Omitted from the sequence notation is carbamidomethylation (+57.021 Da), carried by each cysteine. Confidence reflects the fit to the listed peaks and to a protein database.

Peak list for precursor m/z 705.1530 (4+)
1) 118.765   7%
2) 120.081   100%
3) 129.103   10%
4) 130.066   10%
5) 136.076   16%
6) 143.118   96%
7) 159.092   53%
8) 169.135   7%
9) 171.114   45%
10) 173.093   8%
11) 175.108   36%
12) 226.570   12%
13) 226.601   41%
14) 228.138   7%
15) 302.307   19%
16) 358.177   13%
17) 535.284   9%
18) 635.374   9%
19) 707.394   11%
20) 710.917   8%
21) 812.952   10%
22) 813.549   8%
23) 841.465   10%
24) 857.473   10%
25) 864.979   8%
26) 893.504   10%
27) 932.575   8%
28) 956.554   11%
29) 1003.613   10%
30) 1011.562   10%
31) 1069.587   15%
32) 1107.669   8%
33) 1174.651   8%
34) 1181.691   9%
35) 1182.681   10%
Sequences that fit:
1. AVGVTHYLLGGIATTWAFFLARIIAVG	about even, 60%
2. none of these	about even, 40%
Neutral mass: 2816.583 Da
What each peak is: immonium F (120.081) | immonium Y (136.076) | a2 (143.118) | immonium W (159.092) | b2 (171.114) | internal AT (173.093) | y2 (175.108) | b3 (228.138) | b8 (841.465) | b10 (1011.562) | b12 (1181.691)

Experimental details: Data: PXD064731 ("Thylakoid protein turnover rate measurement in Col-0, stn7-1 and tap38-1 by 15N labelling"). The specimen is from Arabidopsis thaliana. Thylakoid proteins reduced (TCEP), alkylated (iodoacetamide), trypsin in-solution digest, C18 desalting; nano-LC (Ultimate 3000, PepMap C18) on Orbitrap Exploris 240 with a long acetonitrile gradient; 15N metabolic labelling for turnover. Sample details: strain: Col-0; genotype: wild type; treatment: 15N metabolic labelling. Proteins were proteolysed with trypsin. Data were collected with HCD fragmentation on Orbitrap Exploris 240.